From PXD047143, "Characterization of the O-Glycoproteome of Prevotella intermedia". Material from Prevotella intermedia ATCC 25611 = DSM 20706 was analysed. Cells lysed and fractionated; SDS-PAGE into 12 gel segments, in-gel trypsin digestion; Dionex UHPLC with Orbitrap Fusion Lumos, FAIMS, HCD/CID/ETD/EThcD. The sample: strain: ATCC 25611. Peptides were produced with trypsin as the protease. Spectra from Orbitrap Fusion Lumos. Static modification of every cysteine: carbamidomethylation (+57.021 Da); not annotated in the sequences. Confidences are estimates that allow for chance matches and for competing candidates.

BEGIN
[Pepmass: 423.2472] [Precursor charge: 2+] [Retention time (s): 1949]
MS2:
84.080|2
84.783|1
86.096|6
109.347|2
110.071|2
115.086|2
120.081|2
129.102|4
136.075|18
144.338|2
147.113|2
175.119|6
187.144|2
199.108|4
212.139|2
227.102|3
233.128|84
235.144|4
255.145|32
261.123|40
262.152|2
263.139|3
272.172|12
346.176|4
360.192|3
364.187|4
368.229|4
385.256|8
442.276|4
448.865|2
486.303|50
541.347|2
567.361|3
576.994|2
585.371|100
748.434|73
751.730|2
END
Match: PYVTLPR [99%]
PTMs: none
Share of listed intensity explained: 91%
Backbone bonds with an ion: 6 of 6
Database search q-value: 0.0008
Measured neutral mass: 844.480 Da
Residues whose order the peaks leave open: none
Fragment assignments: 175.119 (y1), 272.172 (y2), 385.256 (y3), 486.303 (y4), 585.371 (y5), 748.434 (y6), 261.123 (b2), 360.192 (b3), 255.145 (y2-NH3), 368.229 (y3-NH3), 235.144 (y4-NH3(2+)), 567.361 (y5-H2O), 233.128 (a2), 263.139 (int. YV), 346.176 (int. YVT-H2O), 364.187 (int. YVT), 86.096 (imm(L/I)), 136.075 (imm(Y))